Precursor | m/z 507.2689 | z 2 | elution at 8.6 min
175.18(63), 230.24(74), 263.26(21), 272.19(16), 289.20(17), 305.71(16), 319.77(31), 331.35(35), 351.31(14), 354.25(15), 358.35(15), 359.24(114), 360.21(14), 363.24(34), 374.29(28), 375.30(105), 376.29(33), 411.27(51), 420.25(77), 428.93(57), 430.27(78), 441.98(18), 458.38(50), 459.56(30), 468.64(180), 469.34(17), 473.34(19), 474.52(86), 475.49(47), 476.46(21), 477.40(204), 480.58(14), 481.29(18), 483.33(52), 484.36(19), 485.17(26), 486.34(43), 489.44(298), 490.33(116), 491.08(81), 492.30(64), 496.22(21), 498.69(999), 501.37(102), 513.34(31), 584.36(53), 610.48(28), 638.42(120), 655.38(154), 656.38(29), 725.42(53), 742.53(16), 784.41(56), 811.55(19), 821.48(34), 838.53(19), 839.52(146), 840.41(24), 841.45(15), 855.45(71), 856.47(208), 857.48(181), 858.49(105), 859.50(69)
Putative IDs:
  (tmt)-EAAHSNR (confidence 99%)
Precursor mass error: -2.0 ppm | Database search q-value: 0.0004 | Taxon: Homo sapiens | Precursor neutral mass: 1012.523 Da | Order taken from the database: none
Peak labels: 498.69 precursor-H2O++, 655.38 y6, 839.52 b6, 638.42 b4, 359.24 b1, 501.37 b3, 430.27 b2, 175.18 y1, 584.36 y5, 725.42 b5, 483.33 b3-H2O, 331.35 a1, 821.48 b6-H2O, 376.29 y3, 513.34 y4, 656.38 y6 M+1, 840.41 b6 M+1, 496.22 y4-NH3, 484.36 b3-H2O M+1, 289.20 y2, 360.21 b1 M+1

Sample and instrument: Derived from Homo sapiens. Proteins were proteolysed with trypsin. Fragmentation was carried out by CID, with Orbitrap Fusion Lumos as the instrument. Fragment tolerance: 0.5 m/z.